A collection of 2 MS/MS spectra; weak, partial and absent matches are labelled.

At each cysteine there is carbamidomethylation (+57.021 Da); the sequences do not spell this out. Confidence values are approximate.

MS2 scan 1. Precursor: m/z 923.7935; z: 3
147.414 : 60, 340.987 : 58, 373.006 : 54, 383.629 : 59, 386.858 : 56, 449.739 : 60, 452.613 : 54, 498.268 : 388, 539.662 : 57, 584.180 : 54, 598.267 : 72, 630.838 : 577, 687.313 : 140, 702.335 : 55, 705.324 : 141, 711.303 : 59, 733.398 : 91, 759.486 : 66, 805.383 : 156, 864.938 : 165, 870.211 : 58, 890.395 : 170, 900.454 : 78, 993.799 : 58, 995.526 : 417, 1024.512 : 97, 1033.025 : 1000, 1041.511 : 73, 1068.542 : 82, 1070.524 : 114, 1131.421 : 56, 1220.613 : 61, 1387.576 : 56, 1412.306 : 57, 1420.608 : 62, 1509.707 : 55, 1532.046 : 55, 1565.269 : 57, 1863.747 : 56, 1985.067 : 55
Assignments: y8 2+ (449.739), y9 2+ (498.268), y12 2+ (630.838), b8-H2O (687.313), b8 (705.324), y18 2+ (864.938), y19 2+ (900.454), y9 (995.526), y22-NH3 2+ (1024.512), y22 2+ (1033.025), b12 (1041.511), y23 2+ (1068.542), b18 (1509.707)
Best match: MSATAATAPPAAPAGEGGPPAPPPNLTSNR (0.60) / something unlisted (0.40)

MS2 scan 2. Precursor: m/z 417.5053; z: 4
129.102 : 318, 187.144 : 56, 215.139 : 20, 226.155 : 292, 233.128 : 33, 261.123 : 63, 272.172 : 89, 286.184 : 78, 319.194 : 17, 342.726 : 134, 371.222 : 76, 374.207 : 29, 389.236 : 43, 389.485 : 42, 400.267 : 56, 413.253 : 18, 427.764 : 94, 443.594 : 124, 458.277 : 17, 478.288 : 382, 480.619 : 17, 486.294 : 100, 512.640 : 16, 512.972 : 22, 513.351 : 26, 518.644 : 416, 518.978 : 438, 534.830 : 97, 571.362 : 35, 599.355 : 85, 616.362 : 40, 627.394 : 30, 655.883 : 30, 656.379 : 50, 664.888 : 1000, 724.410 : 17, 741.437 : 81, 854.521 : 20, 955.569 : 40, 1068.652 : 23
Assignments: internal-IT-CO (187.144), internal-IT (215.139), internal-PK (226.155), internal-PY-CO (233.128), internal-PY (261.123), y2 (272.172), y8 3+ (319.194), y6 2+ (371.222), internal-PYI (374.207), y13 4+ (389.236), y13 4+ isotope (389.485), y3 (400.267), p-NH3 4+ (413.253), y7 2+ (427.764), y11 3+ (443.594), y8 2+ (478.288), y12 3+ (486.294), y4 (513.351), y13 3+ (518.644), y13 3+ isotope (518.978), y9 2+ (534.830), a5 (571.362), b5 (599.355), y10 2+ (616.362), y5 (627.394), y11-H2O 2+ (655.883), y11-NH3 2+ (656.379), y11 2+ (664.888), y6-NH3 (724.410), y6 (741.437), y7 (854.521), y8 (955.569), y9 (1068.652)
Best match: LPKPYITINNLKPR (0.99)

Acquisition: Experimental condition: run type: standard. These are HCD spectra. The peptides are synthetic standards.